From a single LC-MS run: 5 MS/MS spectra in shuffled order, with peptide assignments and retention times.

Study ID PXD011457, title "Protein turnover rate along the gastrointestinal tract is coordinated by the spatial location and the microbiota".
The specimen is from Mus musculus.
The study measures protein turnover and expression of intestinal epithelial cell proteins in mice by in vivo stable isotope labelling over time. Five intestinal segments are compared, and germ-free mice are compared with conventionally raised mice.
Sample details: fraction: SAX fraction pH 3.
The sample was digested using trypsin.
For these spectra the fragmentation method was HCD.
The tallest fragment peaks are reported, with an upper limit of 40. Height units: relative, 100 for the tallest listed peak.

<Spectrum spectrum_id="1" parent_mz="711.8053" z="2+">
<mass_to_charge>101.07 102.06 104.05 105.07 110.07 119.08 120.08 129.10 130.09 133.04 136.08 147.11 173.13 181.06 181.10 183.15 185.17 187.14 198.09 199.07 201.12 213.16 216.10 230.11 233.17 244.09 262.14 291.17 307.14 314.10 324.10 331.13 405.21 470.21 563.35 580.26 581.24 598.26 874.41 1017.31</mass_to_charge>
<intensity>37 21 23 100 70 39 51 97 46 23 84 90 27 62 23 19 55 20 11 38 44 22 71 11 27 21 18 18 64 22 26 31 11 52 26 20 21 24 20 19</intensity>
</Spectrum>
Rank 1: SQDSMYLQYC[Carbamidomethyl]K
Posterior probability: 99%
Assignments:
101.07  immonium Q
104.05  immonium M
129.10  y1-H2O
130.09  y1-NH3
133.04  immonium C(cam)
136.08  immonium Y
147.11  y1
198.09  b2-H2O
199.07  b2-NH3
216.10  b2
307.14  y2
314.10  b3-NH3
331.13  b3
405.21  internal-YLQ
470.21  y3
580.26  y4-H2O
581.24  y4-NH3
598.26  y4
874.41  y6
RT: 34.9 min

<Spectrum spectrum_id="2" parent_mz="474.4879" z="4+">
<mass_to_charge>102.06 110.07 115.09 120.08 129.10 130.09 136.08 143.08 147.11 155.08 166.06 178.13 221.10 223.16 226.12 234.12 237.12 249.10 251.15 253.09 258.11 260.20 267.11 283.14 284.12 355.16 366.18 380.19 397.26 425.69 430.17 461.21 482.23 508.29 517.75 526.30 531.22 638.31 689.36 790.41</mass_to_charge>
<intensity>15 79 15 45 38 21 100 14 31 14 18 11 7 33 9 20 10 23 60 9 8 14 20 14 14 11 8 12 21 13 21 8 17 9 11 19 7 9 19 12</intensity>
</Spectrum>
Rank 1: LHDKDPGEAAATYEHIK
Posterior probability: 99%
Assignments:
102.06  immonium E
110.07  immonium H
115.09  internal-AA-CO
129.10  y1-H2O
130.09  y1-NH3
136.08  immonium Y
143.08  internal-AA
147.11  y1
155.08  internal-PG
223.16  a2
249.10  internal-EH-H2O
251.15  b2
253.09  internal-HD
258.11  internal-GEA
260.20  y2
267.11  internal-EH
284.12  internal-PGE
355.16  internal-PGEA
366.18  b3
380.19  internal-EHI
397.26  y3
430.17  internal-YEH
482.23  b9++
508.29  y4-H2O
517.75  b10++
526.30  y4
531.22  internal-TYEH
689.36  y5
790.41  y6
RT: 24.3 min

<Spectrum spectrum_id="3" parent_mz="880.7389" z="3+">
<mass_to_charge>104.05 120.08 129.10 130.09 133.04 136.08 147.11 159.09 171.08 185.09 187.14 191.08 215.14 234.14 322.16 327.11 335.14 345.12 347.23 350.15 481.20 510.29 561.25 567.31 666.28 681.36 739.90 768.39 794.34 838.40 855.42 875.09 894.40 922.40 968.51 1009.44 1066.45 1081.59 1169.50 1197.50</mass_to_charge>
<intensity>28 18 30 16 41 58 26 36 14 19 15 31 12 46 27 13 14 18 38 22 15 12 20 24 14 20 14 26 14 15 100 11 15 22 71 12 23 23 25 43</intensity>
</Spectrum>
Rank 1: YWC[Carbamidomethyl]RQGASGMC[Carbamidomethyl]TTLISSNGYLSK
Posterior probability: 99%
Assignments:
104.05  immonium M
129.10  y1-H2O
130.09  y1-NH3
133.04  immonium C(cam)
136.08  immonium Y
147.11  y1
159.09  immonium W
187.14  internal-TL-CO
215.14  internal-TL
234.14  y2
322.16  a2
335.14  internal-NGY
347.23  y3
350.15  b2
510.29  y4
567.31  y5
666.28  b4
681.36  y6
768.39  y7
794.34  b5
838.40  y8-NH3
855.42  y8
894.40  a7
922.40  b7
968.51  y9
1009.44  b8
1066.45  b9
1081.59  y10
1169.50  a10
1197.50  b10
RT: 64.4 min

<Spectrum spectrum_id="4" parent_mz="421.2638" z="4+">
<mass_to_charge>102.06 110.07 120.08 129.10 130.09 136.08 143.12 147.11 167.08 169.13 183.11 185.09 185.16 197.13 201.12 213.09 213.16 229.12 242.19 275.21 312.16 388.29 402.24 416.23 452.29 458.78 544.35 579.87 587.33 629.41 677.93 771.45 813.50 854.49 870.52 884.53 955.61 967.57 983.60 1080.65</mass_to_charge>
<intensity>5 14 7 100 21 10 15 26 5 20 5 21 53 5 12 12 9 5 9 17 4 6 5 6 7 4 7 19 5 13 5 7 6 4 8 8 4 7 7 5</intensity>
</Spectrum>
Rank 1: VIDPVAPRYVALLKK
Posterior probability: 99%
Assignments:
129.10  y1-H2O
130.09  y1-NH3
136.08  immonium Y
147.11  y1
185.16  a2
213.16  b2
275.21  y2
312.16  internal-DPV
388.29  y3
452.29  y12+++
544.35  y9++
579.87  y10++
587.33  internal-PRYVA
629.41  y11++
677.93  y12++
RT: 54.3 min

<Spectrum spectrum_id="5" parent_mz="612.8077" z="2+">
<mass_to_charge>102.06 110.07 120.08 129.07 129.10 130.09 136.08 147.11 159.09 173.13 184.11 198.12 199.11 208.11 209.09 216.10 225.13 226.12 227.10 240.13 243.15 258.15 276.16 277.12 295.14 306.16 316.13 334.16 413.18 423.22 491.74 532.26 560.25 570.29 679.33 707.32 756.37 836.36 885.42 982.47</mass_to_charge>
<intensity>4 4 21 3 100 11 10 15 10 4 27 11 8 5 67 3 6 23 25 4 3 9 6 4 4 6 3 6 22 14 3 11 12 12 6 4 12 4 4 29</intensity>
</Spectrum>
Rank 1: NKPEWFFEK
Posterior probability: 99%
Assignments:
102.06  immonium E
120.08  immonium F
129.10  y1-H2O
130.09  y1-NH3
147.11  y1
159.09  immonium W
225.13  b2-H2O
226.12  b2-NH3
243.15  b2
258.15  y2-H2O
276.16  y2
413.18  internal-PEW
423.22  y3
491.74  y7++
560.25  internal-PEWF
570.29  y4
707.32  internal-PEWFF
756.37  y5
836.36  internal-PEWFFE
885.42  y6
982.47  y7
RT: 45.8 min